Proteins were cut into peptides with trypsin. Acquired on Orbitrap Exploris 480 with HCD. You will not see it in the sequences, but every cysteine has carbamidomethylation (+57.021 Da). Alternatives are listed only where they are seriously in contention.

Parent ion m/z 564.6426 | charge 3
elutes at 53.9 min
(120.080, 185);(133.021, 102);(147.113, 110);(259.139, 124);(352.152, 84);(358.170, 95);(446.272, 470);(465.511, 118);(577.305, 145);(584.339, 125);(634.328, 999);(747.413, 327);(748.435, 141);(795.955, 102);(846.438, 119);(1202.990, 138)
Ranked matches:
1) LTQQLFDVLGMAVTR	0.90
PTMs: none
Molecular formula: C75H126N20O22S
Precursor error: -1.0 ppm
Bond coverage: 6 of 14
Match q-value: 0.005
Stretches of unproven order: L1-L5, F6-D7, A12-R15
Explained peaks: 446.272 y4; 577.305 y5; 634.328 y6; 747.413 y7; 584.339 b5; 846.438 b7; 259.139 y2-NH3; 358.170 internal TQQ; 120.080 F immonium